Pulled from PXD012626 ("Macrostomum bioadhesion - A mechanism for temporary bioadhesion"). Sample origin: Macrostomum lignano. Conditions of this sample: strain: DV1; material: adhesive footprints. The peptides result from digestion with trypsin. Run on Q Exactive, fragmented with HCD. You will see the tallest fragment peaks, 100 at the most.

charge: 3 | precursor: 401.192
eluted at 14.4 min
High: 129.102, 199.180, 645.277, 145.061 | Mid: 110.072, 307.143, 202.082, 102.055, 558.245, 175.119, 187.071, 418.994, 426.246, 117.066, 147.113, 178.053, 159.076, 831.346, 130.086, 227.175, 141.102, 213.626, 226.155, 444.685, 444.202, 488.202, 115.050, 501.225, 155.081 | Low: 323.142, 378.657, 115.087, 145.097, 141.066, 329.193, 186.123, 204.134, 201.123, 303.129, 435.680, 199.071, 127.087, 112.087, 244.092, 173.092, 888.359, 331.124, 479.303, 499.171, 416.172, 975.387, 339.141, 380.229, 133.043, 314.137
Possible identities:
- LISGGESGGHC[+57.0215]K	99%
Molecular formula: C48H80N16O18S
Calculated monoisotopic mass: 1200.5557 Da
Residues whose order the peaks leave open: G5-E6
Peak identities: 147.11: y_1, 307.14: y_2, 444.20: y_3, 501.23: y_4, 558.25: y_5, 645.28: y_6, 323.14: y_6 2+, 831.35: y_8, 416.17: y_8 2+, 888.36: y_9, 444.69: y_9 2+, 975.39: y_10, 488.20: y_10 2+, 227.18: b_2, 129.10: y_1-H2O, 130.09: y_1-NH3, 314.14: y_6-H2O 2+, 378.66: y_7-H2O 2+, 435.68: y_9-H2O 2+, 199.18: a_2, 115.05: int. GG, 117.07: int. SG-CO, 145.06: int. SG, 159.08: int. GE-CO, 187.07: int. GE, 201.12: int. IS, 202.08: int. SGG, 244.09: int. GGE, 331.12: int. SGGE, 339.14: int. SGGH, 102.06: immonium E, 110.07: immonium H, 133.04: immonium C(cam)